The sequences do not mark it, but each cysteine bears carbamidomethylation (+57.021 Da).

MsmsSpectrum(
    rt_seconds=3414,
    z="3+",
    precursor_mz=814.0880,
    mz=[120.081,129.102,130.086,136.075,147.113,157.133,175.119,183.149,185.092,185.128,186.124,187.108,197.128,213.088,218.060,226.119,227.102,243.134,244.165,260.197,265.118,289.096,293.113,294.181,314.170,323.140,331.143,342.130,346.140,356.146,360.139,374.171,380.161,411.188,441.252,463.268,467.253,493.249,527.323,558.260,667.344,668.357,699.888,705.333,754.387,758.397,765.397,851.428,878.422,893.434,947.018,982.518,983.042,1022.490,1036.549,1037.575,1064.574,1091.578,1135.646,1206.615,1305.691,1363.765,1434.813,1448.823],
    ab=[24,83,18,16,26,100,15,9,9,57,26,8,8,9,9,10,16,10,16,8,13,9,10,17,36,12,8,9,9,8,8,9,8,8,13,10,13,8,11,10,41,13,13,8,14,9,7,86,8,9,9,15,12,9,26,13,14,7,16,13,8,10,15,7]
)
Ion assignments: {"F immonium": 120.08, "y_1-18": 129.10, "y_1-17": 130.09, "Y immonium": 136.08, "y_1": 147.11, "a_2": 157.13, "int(PS)": 185.09, "b_2": 185.13, "int(GK)": 186.12, "int(CG)": 218.06, "int(PE)": 227.10, "int(LE)": 243.13, "int(EY-28)": 265.12, "int(ACG)": 289.10, "int(EY)": 293.11, "y_2": 294.18, "b_3": 314.17, "int(CGI)": 331.14, "int(PEF)": 374.17, "int(PSPE)": 411.19, "y_3": 441.25, "int(PSPEF)": 558.26, "y_5": 667.34, "y_6": 754.39, "y_7": 851.43, "y_18(2+)": 982.52, "y_9": 1036.55}
Putative peptide: ALEYACGIKAEVVGKPSPEFFK
Confidence: very high, 99%
Theoretical neutral mass: 2439.2508 Da
Matched intensity: 65%
Protein match: Phospholysine phosphohistidine inorganic pyrophosphate phosphatase (LHPP, Q9H008)
Organism: Homo sapiens
Neutral mass: 2439.242 Da
Order not fixed by the main ion series: A1-L2, A5-V13, G14-K15, P18-E19

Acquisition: Species: Homo sapiens. Recorded for this sample: clinical group: histologically normal; time: fetal; material: gut; extract: basic reversed-phase peptide fractionation; method: basic reversed-phase fractionation, LTQ Orbitrap Elite; fraction: 17. Proteins were cut into peptides with trypsin. Fragmentation: HCD.